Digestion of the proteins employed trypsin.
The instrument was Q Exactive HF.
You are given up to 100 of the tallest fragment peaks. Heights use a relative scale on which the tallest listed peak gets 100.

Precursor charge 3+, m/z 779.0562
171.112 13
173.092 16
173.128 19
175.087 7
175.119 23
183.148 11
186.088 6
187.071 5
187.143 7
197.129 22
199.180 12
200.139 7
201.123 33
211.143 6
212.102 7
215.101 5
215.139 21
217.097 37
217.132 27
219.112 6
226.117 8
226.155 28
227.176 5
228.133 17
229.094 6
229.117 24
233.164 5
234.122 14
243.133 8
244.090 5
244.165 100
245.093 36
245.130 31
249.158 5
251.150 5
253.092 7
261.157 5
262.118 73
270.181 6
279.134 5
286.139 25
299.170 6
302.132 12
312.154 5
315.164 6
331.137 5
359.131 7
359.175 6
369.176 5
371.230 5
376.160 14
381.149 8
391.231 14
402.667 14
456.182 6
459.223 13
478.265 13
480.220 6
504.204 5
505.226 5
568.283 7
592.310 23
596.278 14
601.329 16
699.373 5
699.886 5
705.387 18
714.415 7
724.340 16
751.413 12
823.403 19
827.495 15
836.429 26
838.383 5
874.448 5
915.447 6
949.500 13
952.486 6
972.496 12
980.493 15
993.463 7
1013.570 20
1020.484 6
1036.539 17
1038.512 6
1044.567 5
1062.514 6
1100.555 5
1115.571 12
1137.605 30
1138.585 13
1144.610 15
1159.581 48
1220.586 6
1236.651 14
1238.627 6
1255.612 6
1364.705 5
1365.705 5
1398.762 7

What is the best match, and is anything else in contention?
1. FNNPFVDHQVTSIMLNSFPK [99%]

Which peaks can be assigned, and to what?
{"226.16": "y2-H2O", "234.12": "a2", "244.17": "y2", "245.09": "b2-NH3", "262.12": "b2", "315.16": "internal LNS", "359.13": "b3-NH3", "359.18": "internal MLN", "376.16": "b3", "381.15": "internal DHQ", "391.23": "y3", "456.18": "b4-NH3", "459.22": "internal PFVD", "478.27": "y4", "480.22": "internal VDHQ", "592.31": "y5", "596.28": "internal PFVDH", "705.39": "y6", "724.34": "internal PFVDHQ", "836.43": "y7", "949.50": "y8", "980.49": "y17^2", "1036.54": "y9", "1137.61": "y10", "1236.65": "y11", "1364.71": "y12", "1365.71": "y12+i"}

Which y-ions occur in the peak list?
y2, y3, y4, y5, y6, y7, y8, y9, y10, y11, y12 and y17.

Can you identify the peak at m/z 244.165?
Ion y2 is the peak at m/z 244.165: the last 2 residues (PK), charge 1+.

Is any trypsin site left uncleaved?
There are none.

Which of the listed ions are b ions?
b2 and b3.